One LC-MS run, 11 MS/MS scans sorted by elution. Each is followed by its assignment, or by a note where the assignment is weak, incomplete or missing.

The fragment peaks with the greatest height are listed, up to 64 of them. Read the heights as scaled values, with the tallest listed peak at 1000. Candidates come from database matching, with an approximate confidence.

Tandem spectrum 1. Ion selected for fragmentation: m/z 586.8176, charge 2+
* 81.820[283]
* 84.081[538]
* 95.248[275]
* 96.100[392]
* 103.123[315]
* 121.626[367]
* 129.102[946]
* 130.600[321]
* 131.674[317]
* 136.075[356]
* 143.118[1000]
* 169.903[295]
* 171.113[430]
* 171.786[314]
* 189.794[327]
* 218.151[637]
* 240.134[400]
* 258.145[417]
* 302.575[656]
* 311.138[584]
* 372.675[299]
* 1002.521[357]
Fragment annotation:
* 218.151 = y2+
* 1002.521 = y10+
* 171.113 = b2+
* 258.145 = b3+
* 129.102 = y1-H2O+
* 240.134 = b3-H2O+
* 143.118 = a2+
* 84.081 = immonium K-NH3
What it could be:
* AVSAQEGQALAK	moderate

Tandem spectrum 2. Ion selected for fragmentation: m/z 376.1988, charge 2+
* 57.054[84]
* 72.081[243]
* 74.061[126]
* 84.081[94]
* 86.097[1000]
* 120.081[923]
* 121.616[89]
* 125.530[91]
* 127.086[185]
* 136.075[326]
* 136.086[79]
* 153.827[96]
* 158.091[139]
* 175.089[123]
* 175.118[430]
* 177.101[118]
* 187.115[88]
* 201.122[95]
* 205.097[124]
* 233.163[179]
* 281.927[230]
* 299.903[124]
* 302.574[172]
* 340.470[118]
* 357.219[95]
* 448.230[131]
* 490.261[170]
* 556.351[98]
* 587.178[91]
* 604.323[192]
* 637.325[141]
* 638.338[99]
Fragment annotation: -
What it could be: unidentified

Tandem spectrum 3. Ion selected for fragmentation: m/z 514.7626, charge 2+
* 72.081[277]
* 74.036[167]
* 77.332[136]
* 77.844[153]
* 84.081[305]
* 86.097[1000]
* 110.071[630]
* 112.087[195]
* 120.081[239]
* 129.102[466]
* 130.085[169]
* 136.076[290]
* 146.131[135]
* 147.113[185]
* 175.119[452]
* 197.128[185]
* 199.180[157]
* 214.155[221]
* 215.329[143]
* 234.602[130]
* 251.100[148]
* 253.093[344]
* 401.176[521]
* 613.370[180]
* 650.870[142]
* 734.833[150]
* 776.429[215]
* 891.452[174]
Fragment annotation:
* 175.119 = y1+
* 613.370 = y5+
* 776.429 = y6+
* 891.452 = y7+
* 253.093 = b2+
* 86.097 = immonium L/I
* 110.071 = immonium H
* 112.087 = immonium R-NH3
* 136.076 = immonium Y
What it could be:
* HDYPLIDR	moderate

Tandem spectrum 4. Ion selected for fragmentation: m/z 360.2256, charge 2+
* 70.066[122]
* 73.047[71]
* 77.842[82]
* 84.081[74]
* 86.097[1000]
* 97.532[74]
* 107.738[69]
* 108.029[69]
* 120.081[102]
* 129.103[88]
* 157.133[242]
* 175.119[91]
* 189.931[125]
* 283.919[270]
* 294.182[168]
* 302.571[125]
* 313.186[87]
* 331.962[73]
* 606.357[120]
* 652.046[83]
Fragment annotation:
* 294.182 = y2+
* 606.357 = y6+
* 313.186 = b4+
* 129.103 = y1-H2O+
* 157.133 = a2+
* 84.081 = immonium K-NH3
* 86.097 = immonium L/I
* 120.081 = immonium F
What it could be:
* IAGAIFK	weak

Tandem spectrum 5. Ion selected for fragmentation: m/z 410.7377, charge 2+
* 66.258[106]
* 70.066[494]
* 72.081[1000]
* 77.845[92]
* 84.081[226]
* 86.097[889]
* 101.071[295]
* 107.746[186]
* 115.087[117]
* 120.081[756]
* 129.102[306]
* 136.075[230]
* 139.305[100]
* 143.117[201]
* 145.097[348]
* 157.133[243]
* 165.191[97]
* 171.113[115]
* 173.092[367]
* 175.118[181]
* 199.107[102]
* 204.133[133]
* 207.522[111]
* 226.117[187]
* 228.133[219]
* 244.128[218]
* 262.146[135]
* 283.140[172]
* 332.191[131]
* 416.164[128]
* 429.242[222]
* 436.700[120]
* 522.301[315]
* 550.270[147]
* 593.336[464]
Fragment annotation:
* 175.118 = y1+
* 262.146 = y2+
* 522.301 = y4+
* 593.336 = y5+
* 228.133 = b3+
* 101.071 = a2+
* 143.117 = AV-CO internal
* 171.113 = AV internal
* 72.081 = immonium V
* 86.097 = immonium L/I
* 120.081 = immonium F
What it could be:
* GAVAFISR	weak

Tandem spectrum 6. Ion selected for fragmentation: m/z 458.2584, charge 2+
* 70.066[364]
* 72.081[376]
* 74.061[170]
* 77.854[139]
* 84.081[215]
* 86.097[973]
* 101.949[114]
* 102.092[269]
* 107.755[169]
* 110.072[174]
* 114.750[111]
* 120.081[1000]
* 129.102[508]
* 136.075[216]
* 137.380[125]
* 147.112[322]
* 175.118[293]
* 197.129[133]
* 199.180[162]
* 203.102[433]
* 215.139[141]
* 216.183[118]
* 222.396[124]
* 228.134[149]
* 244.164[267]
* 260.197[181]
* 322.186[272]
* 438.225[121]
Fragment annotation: -
What it could be: no confident match

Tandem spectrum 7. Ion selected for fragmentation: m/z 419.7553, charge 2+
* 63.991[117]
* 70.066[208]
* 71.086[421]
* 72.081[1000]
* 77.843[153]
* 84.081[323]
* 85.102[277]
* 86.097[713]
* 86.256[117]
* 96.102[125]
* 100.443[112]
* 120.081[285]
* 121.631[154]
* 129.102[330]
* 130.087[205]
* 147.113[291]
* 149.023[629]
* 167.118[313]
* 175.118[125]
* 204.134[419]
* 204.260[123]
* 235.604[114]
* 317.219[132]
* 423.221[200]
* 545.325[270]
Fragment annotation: -
What it could be: no confident match

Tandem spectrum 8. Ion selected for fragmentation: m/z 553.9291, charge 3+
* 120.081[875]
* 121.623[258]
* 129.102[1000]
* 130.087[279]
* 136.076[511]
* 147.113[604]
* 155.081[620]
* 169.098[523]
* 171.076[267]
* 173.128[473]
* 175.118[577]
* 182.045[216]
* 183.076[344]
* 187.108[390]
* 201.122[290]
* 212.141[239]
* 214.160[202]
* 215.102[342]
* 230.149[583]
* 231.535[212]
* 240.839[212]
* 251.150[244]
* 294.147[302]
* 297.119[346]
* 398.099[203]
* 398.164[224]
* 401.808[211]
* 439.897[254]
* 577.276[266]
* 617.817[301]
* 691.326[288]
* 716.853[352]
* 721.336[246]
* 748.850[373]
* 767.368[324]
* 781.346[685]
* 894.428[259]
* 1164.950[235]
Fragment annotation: -
What it could be: none found

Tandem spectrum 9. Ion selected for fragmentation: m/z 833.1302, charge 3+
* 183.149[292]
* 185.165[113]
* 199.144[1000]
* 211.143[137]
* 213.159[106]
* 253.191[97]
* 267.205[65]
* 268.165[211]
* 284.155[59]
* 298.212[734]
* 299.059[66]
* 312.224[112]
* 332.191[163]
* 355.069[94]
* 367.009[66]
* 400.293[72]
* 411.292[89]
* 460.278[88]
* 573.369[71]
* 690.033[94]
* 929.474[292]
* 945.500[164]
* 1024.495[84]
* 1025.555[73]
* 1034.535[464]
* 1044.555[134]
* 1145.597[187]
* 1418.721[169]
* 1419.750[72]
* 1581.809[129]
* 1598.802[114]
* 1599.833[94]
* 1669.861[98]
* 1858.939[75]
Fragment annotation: -
What it could be: not identified

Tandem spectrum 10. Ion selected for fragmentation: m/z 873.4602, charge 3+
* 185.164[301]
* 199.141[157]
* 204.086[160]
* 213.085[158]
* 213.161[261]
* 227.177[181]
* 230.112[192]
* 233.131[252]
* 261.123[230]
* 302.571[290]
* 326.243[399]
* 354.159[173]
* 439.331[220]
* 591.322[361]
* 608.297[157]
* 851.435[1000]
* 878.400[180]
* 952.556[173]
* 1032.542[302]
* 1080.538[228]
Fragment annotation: -
What it could be: no confident match

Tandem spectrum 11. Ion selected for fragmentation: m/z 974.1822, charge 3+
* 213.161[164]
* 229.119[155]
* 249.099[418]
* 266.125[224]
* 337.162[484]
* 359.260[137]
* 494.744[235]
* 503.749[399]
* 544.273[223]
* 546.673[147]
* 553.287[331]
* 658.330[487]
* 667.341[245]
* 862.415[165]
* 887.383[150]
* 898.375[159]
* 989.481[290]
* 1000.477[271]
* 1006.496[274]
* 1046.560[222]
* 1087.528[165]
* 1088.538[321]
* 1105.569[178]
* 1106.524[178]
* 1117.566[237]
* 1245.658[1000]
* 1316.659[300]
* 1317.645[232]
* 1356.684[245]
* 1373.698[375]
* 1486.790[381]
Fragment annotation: -
What it could be: no peptide assigned

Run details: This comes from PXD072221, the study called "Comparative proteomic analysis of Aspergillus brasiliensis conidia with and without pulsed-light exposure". The specimen is from Aspergillus brasiliensis CBS 101740. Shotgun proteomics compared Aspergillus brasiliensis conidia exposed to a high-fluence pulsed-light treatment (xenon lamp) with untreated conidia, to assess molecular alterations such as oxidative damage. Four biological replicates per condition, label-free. Sample details: strain: CBS 101740; material: conidia; treatment: pulsed light; dose: 1.24 J/cm2. The enzyme used for digestion was trypsin. Mass spectrometer: Q Exactive HF.